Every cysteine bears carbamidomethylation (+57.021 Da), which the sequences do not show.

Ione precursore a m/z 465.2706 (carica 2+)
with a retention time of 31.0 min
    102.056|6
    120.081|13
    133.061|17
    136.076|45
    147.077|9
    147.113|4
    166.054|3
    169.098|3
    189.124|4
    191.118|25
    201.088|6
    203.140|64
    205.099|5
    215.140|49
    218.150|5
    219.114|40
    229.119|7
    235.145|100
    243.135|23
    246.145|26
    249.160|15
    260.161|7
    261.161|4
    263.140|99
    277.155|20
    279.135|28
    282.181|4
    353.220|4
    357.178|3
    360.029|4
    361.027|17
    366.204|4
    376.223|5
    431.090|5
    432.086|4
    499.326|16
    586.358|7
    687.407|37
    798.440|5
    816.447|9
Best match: LETSPALAK (very strong, 99%)
Modified residues: none | From protein: C-CAP/cofactor C-like domain-containing protein (AXG93_613s1030, A0A176VNS2) | Residues: 25-33 | Measured neutral mass: 928.527 Da
Peak labels:
  147.113 y1
  218.150 y2
  499.326 y5
  586.358 y6
  687.407 y7
  816.447 y8
  243.135 b2
  798.440 y8-H2O
  215.140 a2
  282.181 internal-PAL
  353.220 internal-PALA
  357.178 internal-TSPA
  102.056 immonium E

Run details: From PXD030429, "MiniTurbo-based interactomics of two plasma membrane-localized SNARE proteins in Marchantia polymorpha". The sample was obtained from Marchantia polymorpha. The study sets up miniTurbo-based proximity biotin labelling in the liverwort Marchantia polymorpha, using the plasma membrane SNARE proteins MpSYP12A and MpSYP13B as baits. Streptavidin pulldowns are compared with a Myc co-immunoprecipitation approach to identify candidate interactors of each SNARE. The enzyme used for digestion was trypsin. How were the spectra acquired? On Q Exactive, using HCD.